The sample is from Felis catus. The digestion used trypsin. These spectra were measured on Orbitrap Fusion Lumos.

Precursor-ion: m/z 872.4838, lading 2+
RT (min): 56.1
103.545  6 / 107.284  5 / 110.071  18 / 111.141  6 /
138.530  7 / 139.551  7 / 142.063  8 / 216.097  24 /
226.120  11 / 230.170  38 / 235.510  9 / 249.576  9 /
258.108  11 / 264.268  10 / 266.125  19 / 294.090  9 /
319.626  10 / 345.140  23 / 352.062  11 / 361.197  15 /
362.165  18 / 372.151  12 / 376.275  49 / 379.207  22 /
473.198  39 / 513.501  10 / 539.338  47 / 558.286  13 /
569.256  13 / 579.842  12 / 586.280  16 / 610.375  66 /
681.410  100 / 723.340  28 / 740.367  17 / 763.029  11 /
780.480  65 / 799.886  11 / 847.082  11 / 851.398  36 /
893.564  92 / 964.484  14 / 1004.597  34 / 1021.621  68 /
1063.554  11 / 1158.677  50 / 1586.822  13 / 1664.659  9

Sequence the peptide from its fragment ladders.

With m/z 872.4838 and charge 2+, the precursor has a neutral mass of 1742.953 Da.

y ladder from the C-terminus, baseline water + proton = 19.018:
y1 376.275: +357.257 = K(+229.16)
y2 539.338: +163.063 = Y
y3 610.375: +71.037 = A
y4 681.410: +71.035 = A
y5 780.480: +99.070 = V
y6 893.564: +113.084 = L/I
y7 1021.621: +128.057 = Q
y8 1158.677: +137.056 = H
Subtracting the last y ion from MH+: 585.28 = an unassigned stretch

b series from the N-terminal end, starting value H+ (1.007):
b2 216.097: +215.090 = possibly N + T, or Q + S (order not shown)
b3 345.140: +129.043 = E
b4 473.198: +128.058 = Q
b5 586.280: +113.082 = L/I
b6 723.340: +137.060 = H
b7 851.398: +128.058 = Q
b8 964.484: +113.086 = L/I
b9 1063.554: +99.070 = V

Sequence with mass gaps: (215.090 Da)EQLHQLVAAYK[TMT6plex]. Mass does not tell L from I, so L stands for either.

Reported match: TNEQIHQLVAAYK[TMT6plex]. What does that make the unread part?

Gap 215.090 -> TN (215.091)
Calculated mass 1742.952 Da; observed 1742.953 Da.

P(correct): 0.99
Peak assignments: {"y1 +K[TMT6plex]": 376.28, "y2 +Y": 539.34, "y3 +A": 610.38, "y4 +A": 681.41, "y5 +V": 780.48, "y6 +L": 893.56, "y7 +Q": 1021.62, "y8 +H": 1158.68, "y8++": 579.84, "b2 +TN": 216.10, "b3 +E": 345.14, "b4 +Q": 473.20, "b5 +I": 586.28, "b6 +H": 723.34, "b7 +Q": 851.40, "b8 +L": 964.48, "b9 +V": 1063.55, "y7-NH3": 1004.60, "b5-NH3": 569.26, "a5": 558.29, "int EQ": 258.11, "int HQ": 266.13, "int NEQ": 372.15, "int QIH": 379.21, "imm. H": 110.07, "whole tag": 230.17}